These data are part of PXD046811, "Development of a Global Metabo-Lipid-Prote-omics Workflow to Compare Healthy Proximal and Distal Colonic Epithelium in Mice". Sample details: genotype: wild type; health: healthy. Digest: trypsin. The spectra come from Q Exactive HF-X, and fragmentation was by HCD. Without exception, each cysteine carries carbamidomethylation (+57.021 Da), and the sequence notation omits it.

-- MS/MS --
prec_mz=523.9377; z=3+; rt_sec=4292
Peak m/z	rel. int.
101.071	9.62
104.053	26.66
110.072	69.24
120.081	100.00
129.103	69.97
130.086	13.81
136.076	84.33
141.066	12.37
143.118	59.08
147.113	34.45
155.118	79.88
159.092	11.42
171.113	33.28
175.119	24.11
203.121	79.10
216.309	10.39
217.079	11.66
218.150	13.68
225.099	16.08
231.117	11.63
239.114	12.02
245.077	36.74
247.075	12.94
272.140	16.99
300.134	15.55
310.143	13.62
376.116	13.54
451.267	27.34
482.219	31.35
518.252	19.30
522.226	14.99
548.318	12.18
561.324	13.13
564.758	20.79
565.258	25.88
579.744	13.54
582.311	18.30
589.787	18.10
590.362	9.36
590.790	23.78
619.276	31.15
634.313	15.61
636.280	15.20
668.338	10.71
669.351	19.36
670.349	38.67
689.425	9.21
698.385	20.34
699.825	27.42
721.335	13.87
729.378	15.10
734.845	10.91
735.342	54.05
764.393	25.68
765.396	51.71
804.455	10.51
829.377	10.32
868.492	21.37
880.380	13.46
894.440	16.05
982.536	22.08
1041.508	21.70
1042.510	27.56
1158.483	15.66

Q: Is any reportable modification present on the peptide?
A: No modifications to list.

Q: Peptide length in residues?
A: The peptide has 14 residues.

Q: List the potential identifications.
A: VMDELNGLHTELAK
Certainty: 0.99

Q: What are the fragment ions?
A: 147.113 [y1] | 218.150 [y2] | 561.324 [y5] | 698.385 [y6] | 868.492 [y8] | 982.536 [y9] | 548.318 [y10^2] | 670.349 [y12^2] | 231.117 [b2] | 129.103 [y1-H2O] | 130.086 [y1-NH3] | 203.121 [a2] | 376.116 [internal MDE] | 104.053 [M immonium] | 110.072 [H immonium]

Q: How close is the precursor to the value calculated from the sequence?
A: Calculated m/z 523.9362 implies an error of +2.8 ppm.

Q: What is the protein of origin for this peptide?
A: DCC-interacting protein 13-beta (Appl2, Q8K3G9), residues 92 to 105.